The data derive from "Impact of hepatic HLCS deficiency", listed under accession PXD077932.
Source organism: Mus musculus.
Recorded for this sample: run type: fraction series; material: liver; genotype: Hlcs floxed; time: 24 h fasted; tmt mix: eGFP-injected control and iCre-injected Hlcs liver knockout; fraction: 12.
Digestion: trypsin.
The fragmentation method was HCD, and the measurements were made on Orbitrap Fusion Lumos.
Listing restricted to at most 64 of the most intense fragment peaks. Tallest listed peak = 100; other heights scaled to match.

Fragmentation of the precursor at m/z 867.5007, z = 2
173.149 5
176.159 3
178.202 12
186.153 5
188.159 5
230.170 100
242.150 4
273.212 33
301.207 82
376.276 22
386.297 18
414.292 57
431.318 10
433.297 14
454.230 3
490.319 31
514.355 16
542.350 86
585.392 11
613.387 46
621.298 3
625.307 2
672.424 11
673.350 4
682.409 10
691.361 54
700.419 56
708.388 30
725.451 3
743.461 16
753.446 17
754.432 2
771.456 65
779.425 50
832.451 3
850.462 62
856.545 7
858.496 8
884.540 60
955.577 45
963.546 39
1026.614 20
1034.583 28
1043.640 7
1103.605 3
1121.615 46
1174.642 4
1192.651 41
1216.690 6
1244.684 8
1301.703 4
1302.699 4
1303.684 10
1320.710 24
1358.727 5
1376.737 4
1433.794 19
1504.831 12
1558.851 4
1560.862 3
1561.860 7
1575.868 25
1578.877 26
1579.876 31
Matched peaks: 376.276 y1 +K(tmt) | 433.297 y2 +G | 490.319 y3 +G | 708.388 y4 +W(diox) | 779.425 y5 +A | 850.462 y6 +A | 963.546 y7 +L | 1034.583 y8 +A | 1121.615 y9 +S | 1192.651 y10 +A | 1320.710 y11 +Q | 1433.794 y12 +L | 301.207 b1 +(tmt)-A | 414.292 b2 +L | 542.350 b3 +Q | 613.387 b4 +A | 700.419 b5 +S | 771.456 b6 +A | 884.540 b7 +L | 955.577 b8 +A | 1026.614 b9 +A | 1244.684 b10 +W(diox) | 1301.703 b11 +G | 1358.727 b12 +G | 691.361 y4-NH3 | 1103.605 y9-H2O | 1174.642 y10-H2O | 1302.699 y11-H2O | 1303.684 y11-NH3 | 682.409 b5-H2O | 753.446 b6-H2O | 754.432 b6-NH3 | 273.212 a1 | 386.297 a2 | 514.355 a3 | 585.392 a4 | 672.424 a5 | 743.461 a6 | 856.545 a7 | 1216.690 a10 | 858.496 p-H2O^2 | 242.150 LQ internal | 230.170 whole tag
Sequences that fit:
- (tmt)-ALQASALAAW(diox)GGK(tmt): 90%
Monoisotopic mass: 1732.9878 Da
Precursor mass error: -0.5 ppm
Cleavages seen: 12 of 12
Source protein: Fructose-bisphosphate aldolase B (Aldob, Q91Y97)
Residues: 305-317
Protein's organism: Mus musculus
Stretches of unproven order: none